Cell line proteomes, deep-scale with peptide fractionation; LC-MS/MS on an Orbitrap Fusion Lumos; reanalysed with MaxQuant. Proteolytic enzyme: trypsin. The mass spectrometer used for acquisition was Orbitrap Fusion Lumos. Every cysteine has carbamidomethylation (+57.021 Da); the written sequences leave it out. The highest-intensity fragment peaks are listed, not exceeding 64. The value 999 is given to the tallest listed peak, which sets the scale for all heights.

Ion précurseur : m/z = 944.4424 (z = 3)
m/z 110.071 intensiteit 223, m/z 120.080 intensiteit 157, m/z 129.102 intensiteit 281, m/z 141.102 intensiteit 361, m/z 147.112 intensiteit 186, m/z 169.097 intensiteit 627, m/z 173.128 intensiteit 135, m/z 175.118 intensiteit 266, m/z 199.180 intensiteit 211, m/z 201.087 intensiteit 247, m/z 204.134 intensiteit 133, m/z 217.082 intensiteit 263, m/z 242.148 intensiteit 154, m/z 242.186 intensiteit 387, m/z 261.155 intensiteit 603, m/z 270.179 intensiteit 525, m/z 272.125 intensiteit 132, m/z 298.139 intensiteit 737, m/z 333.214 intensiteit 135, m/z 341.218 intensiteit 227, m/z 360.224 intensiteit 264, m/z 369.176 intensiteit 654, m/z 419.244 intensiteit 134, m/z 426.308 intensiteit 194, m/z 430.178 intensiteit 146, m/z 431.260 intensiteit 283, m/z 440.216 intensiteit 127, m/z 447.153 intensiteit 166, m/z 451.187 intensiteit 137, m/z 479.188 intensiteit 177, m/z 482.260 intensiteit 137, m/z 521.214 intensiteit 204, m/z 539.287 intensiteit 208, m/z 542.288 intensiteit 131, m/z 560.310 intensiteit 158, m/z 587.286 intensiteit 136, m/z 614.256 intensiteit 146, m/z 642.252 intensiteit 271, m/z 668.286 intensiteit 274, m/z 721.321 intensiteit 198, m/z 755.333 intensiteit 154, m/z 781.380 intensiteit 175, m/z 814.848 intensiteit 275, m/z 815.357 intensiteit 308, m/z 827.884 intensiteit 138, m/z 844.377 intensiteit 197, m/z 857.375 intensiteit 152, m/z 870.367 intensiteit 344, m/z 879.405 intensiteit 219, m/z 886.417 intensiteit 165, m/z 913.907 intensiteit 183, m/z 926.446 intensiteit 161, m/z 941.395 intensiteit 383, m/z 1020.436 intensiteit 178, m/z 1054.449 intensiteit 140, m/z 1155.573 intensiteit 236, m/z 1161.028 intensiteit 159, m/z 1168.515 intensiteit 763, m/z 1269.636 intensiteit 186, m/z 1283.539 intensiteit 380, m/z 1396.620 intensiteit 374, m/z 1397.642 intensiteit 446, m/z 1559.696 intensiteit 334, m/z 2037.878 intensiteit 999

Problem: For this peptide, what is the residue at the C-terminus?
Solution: It is arginine (R).

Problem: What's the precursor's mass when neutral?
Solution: 2830.305 Da, the result of (m/z minus 1.00728) times 3.

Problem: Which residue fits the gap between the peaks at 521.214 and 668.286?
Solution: The observed gap, 147.072, agrees with the residue mass of phenylalanine (F), 147.068.

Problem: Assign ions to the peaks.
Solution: 175.118 = y1 +R; 521.214 = y4 +CGE; 668.286 = y5 +F; 781.380 = y6 +I; 941.395 = y7 +C; 1168.515 = y9 +NL; 1283.539 = y10 +D; 1396.620 = y11 +L; 1559.696 = y12 +Y; 2037.878 = y16; 1161.028 = y19++ +LGI; 440.216 = b5; 242.148 = internal ALG; 272.125 = internal AEA; 298.139 = internal PAE; 369.176 = internal APAE; 479.188 = internal PDEH; 482.260 = internal PAEAL; 642.252 = internal PDEHY; 755.333 = internal PDEHYL; 110.071 = immonium H; 120.080 = immonium F

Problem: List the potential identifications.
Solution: AAPAEALGIPDEHYLDNLCIFCGER
How sure: almost certain
Close rivals: none close

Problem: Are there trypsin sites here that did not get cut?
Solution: There are none.

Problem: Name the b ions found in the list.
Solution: b5.

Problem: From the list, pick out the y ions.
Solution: y1, y4, y5, y6, y7, y9, y10, y11, y12, y16 and y19.

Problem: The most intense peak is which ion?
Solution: The ion at m/z 2037.878 is y16, corresponding to the last 16 residues (PDEHYLDNLCIFCGER), charge 1+.